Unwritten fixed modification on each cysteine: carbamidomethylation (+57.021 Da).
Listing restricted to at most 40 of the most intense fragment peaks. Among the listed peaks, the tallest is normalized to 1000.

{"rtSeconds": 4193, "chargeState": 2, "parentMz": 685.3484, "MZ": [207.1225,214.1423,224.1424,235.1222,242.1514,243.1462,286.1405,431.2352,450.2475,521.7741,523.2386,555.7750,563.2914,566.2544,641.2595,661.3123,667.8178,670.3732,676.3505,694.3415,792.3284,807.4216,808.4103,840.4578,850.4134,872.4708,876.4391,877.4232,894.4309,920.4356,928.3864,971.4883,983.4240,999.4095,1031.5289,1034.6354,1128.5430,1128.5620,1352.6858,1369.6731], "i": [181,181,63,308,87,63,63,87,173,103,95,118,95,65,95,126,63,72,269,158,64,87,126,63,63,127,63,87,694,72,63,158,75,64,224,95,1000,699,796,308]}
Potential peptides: {"QLPHSLEDFQR": "high, 90%"}
PTMs: none; Calculated monoisotopic mass: 1368.6786 Da; Mass error: +2.7 ppm; Matched intensity: 35%; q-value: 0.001; Precursor neutral mass: 1368.682 Da; Residues whose order the peaks leave open: Q1-L2, P3-H4, L6-D8, F9-R11
Assignments: b2-H2O (224.1424), b2 (242.1514), y3 (450.2475), y9-H2O++ (555.7750), b5 (563.2914), prec-H2O++ (676.3505), y7 (894.4309), b8 (920.4356), y9 (1128.5430)

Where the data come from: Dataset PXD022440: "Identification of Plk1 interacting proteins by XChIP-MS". Species sampled: Xenopus laevis. Conditions of this sample: material: chromatin immunoprecipitate from sperm nuclei replicated in egg extract; extract: formaldehyde cross-linked chromatin immunoprecipitation, in-gel tryptic digest. Protein digestion was performed with trypsin. Acquired on TripleTOF 4600.